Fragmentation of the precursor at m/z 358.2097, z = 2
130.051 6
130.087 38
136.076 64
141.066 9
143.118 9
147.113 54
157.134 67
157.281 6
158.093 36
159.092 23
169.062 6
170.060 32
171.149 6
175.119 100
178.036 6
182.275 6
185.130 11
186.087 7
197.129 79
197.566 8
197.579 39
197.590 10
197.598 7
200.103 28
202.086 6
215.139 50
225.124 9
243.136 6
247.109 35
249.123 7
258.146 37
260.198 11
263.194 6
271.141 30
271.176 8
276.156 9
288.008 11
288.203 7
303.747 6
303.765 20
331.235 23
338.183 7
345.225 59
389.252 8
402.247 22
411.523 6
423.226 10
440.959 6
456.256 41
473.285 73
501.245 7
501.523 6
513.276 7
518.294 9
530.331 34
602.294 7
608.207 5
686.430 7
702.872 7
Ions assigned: y1 +R 175.119; y3 +LG 345.225; y4 +G 402.247; y5 +A 473.285; b2 +LE 243.136; y1-NH3 158.093; y5-NH3 456.256; b2-H2O 225.124; a2 215.139
Proposed peptides: {"LEAGLGR": 0.40, "ELAGAVR": 0.20}
Different peptides fit this precursor.

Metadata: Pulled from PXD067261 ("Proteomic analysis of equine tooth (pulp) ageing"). Derived from Equus caballus. Recorded for this sample: material: dental pulp of cheek tooth; extract: guanidine hydrochloride extract. Proteolytic enzyme: trypsin. Instrument: Q Exactive HF.